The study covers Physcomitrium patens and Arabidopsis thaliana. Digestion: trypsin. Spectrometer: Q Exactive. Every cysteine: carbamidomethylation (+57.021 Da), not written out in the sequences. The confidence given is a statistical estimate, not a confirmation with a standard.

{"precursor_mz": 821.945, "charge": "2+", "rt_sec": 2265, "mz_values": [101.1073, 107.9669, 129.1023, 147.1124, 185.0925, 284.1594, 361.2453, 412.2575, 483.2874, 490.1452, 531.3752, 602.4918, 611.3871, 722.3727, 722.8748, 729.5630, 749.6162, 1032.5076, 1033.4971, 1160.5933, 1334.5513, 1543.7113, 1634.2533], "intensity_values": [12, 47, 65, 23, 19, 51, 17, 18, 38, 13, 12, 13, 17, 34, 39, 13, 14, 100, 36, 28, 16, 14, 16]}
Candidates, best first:
#1 KAP(+15.99)AVKPTCPTDTLK | 40%
#2 anything else | 60%
What each peak is: y1 at 147.1124; y3 at 361.2453; y9 at 1032.5076; y10 at 1160.5933; y13 2+ at 722.3727; b5 at 483.2874; b6 at 611.3871; y1-H2O at 129.1023; a1 at 101.1073; int(AP(+15.99)) at 185.0925; int(P(+15.99)AV) at 284.1594; int(P(+15.99)AVK) at 412.2575; y13 2+ M+1 at 722.8748